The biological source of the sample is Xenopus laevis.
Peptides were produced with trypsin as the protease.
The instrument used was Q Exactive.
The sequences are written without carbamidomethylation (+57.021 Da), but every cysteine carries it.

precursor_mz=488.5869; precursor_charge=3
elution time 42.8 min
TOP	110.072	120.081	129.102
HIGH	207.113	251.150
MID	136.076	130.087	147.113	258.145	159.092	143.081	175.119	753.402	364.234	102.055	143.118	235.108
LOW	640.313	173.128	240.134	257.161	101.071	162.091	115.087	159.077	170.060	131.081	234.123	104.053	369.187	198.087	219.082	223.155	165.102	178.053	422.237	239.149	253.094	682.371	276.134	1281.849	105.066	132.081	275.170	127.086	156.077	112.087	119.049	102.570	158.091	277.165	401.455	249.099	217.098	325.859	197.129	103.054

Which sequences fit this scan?
LHIFGNAASMFQK (confidence 99%)

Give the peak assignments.
imm. Q = 101.07; imm. M = 104.05; imm. H = 110.07; int. AA-CO = 115.09; imm. F = 120.08; y(1)-H2O = 129.10; y(1)-NH3 = 130.09; int. AS-CO = 131.08; int. AA = 143.08; y(1) = 147.11; int. AS = 159.08; a(2) = 223.16; b(2) = 251.15; y(2)-H2O = 257.16; y(2)-NH3 = 258.15; y(2) = 275.17; int. FQ = 276.13; b(3) = 364.23; y(3) = 422.24; y(5) = 640.31; b(6) = 682.37; b(7) = 753.40